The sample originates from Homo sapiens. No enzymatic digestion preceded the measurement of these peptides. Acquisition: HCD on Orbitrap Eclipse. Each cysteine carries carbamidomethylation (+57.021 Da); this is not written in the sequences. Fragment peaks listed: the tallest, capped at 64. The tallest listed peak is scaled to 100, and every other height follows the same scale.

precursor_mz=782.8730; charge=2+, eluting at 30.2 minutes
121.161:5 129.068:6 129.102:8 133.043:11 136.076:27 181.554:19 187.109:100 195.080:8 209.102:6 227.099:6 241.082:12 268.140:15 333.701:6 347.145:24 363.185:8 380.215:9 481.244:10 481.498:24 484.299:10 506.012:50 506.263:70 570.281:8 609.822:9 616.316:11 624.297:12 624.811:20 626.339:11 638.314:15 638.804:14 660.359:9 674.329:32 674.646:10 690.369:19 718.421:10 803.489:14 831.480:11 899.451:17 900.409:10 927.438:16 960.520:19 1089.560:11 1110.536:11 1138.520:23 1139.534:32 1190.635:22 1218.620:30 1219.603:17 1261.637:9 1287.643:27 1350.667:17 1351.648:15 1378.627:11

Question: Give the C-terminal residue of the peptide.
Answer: Residue: alanine (A).

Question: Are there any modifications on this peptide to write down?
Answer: No reportable modification.

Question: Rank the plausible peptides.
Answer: QRAKAYLEEECPA [99%]

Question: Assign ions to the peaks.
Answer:
m/z 133.043: imm(C(cam))
m/z 136.076: imm(Y)
m/z 187.109: y2
m/z 268.140: b2-NH3
m/z 484.299: b4
m/z 803.489: a7
m/z 831.480: b7
m/z 960.520: b8
m/z 1089.560: b9
m/z 1218.620: b10
m/z 1378.627: b11

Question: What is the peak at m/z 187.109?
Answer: The signal at m/z 187.109 is annotated y2: the last 2 residues (PA), charge 1+.

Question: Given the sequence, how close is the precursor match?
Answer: Error -2.4 ppm vs. calculated m/z 782.8748.